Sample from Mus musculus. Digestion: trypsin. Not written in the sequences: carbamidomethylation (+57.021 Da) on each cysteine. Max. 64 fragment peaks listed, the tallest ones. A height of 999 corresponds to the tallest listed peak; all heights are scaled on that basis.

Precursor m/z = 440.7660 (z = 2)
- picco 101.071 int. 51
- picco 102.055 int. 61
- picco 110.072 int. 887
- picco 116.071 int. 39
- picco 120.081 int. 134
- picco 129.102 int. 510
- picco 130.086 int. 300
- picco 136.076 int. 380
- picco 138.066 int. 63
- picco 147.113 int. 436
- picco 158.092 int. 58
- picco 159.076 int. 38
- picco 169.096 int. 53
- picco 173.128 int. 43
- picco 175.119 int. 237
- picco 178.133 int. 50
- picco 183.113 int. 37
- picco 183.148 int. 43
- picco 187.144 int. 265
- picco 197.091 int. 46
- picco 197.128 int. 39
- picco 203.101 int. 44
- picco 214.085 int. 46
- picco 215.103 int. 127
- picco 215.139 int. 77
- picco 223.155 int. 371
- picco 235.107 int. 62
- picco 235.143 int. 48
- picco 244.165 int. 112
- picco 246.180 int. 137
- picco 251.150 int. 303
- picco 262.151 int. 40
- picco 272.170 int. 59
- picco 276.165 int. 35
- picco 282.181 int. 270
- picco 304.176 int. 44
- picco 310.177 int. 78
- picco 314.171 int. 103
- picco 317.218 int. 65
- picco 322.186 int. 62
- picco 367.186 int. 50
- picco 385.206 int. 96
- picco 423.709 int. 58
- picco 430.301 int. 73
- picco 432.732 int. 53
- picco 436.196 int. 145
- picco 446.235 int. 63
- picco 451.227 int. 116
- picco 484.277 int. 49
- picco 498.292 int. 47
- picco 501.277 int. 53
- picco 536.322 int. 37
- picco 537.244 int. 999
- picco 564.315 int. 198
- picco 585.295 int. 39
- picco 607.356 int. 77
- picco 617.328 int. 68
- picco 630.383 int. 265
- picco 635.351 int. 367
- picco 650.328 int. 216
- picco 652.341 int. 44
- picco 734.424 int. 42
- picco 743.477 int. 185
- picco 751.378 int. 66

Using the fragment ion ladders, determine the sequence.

A neutral mass of 879.517 Da follows from the precursor at m/z 440.7660 with charge 2+.

y series, C-terminal end first, starting from the mass of water plus a proton (19.018):
y1 147.113: +128.095 = K
y2 246.180: +99.067 = V
y3 317.218: +71.038 = A
y4 430.301: +113.083 = L/I
y6 630.383: +200.082 = possibly A + E (order not shown)
y7 743.477: +113.094 = L/I
Between the last y ion and the whole peptide (MH+): 137.05 = H

b-ion series, N-terminus onward, starting at 1.007 (a proton):
b2 251.150: +250.143 = possibly H + L/I (order not shown)
b3 322.186: +71.036 = A
b4 451.227: +129.041 = E
b5 564.315: +113.088 = L/I
b6 635.351: +71.036 = A
b7 734.424: +99.073 = V
Subtract the last b ion from the whole peptide (MH+, less water): 128.09 = K

Answer: the peptide is HLAELAVK, with calculated mass 879.518 Da. The steps do not tell L from I, so the letters chosen there are not shown by the ladders.

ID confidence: confident
Fragment assignments: 102.055 E immonium | 110.072 H immonium | 129.102 y1-H2O | 130.086 y1-NH3 | 147.113 y1 | 223.155 a2 | 246.180 y2 | 251.150 b2 | 304.176 b3-H2O | 314.171 LAE internal | 317.218 y3 | 322.186 b3 | 385.206 AELA internal | 430.301 y4 | 451.227 b4 | 536.322 a5 | 564.315 b5 | 607.356 a6 | 617.328 b6-H2O | 630.383 y6 | 635.351 b6 | 734.424 b7 | 743.477 y7